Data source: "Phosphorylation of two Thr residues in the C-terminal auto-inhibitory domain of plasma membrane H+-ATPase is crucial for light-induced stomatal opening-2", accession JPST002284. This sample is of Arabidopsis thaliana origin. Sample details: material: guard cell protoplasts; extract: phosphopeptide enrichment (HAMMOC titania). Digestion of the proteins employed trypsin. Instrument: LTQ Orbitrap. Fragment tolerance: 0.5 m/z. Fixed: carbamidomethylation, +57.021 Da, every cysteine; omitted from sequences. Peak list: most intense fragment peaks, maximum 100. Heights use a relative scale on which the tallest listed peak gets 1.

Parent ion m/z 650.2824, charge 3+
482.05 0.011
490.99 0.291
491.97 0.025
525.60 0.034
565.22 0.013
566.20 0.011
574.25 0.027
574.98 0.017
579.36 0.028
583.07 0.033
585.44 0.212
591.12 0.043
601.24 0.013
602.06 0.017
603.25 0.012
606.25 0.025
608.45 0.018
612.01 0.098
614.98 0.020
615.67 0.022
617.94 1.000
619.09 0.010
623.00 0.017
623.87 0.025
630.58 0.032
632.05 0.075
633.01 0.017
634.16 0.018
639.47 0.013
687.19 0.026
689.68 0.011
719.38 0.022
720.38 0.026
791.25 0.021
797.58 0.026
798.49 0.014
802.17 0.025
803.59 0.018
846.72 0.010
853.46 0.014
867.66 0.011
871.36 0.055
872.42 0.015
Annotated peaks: 490.99 [y9^2] | 574.25 [y10^2 +S[+79.9663]] | 632.05 [y11^2 +D] | 687.19 [b5] | 802.17 [b6 +D] | 797.58 [y14-H3PO4^2] | 871.36 [b7-H3PO4] | 617.94 [parent-H3PO4^3] | 872.42 [b7-H3PO4 iso1]
Candidates: {"TRS[+79.9663]FDDS[+79.9663]PPAAAELRR": "75%", "T[+79.9663]RSFDDS[+79.9663]PPAAAELRR": "10%"}
Too few site-determining ions to place the modification firmly.